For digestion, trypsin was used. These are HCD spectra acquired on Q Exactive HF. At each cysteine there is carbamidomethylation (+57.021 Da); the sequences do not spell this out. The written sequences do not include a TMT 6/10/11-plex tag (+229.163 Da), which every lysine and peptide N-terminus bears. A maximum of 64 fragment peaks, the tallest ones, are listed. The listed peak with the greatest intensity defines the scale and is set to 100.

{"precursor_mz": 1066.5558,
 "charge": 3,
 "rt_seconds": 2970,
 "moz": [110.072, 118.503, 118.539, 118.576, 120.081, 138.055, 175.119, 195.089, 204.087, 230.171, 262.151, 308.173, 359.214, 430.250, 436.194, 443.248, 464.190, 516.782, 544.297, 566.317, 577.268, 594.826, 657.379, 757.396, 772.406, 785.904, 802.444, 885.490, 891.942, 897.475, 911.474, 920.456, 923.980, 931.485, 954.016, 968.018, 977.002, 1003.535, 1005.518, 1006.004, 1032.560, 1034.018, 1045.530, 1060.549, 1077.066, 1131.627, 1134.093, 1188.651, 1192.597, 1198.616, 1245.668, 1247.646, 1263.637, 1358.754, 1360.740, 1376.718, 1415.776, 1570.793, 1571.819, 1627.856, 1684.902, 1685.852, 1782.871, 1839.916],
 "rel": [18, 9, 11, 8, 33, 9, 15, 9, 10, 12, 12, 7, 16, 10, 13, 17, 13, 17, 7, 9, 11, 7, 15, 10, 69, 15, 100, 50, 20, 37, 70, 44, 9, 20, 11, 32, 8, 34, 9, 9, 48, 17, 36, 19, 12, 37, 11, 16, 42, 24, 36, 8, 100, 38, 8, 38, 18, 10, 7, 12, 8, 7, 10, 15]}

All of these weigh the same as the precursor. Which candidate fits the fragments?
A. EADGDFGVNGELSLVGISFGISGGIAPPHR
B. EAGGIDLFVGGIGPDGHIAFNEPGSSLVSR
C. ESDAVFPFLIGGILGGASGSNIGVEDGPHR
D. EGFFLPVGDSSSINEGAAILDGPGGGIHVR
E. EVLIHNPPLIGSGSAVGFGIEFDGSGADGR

B fits best. Per candidate, the matched b and y ions number 4 for A, 37 for B, 3 for C, 2 for D and 2 for E.

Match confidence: 0.99
Explained peaks: {"y8+": 802.444, "y12+": 1263.637, "b17++": 911.474, "b6+": 772.406, "b7+": 885.490, "b8+": 1032.560, "y18++": 920.456, "y11+": 1192.597, "y13+": 1376.718, "b12+": 1358.754, "b9+": 1131.627, "b11+": 1245.668, "y10+": 1045.530, "b19++": 1003.535, "immonium F": 120.081, "b18++": 968.018, "b22++": 1198.616, "y17++": 891.942, "y9+": 931.485, "p-H2O+++": 1060.549, "b13+": 1415.776, "immonium H": 110.072, "y21++": 1034.018, "b10+": 1188.651, "b1+": 359.214, "y18+": 1839.916, "y15++": 785.904, "y1+": 175.119, "b5+": 657.379, "b15+": 1627.856, "tag ion": 230.171, "y2+": 262.151, "b20++": 1077.066, "b21++": 1134.093, "y15+": 1570.793, "y17+": 1782.871, "b2+": 430.250, "y14++": 757.396, "y20++": 1005.518, "internal GH": 195.089, "y19++": 977.002, "internal GHI": 308.173, "b4+": 544.297}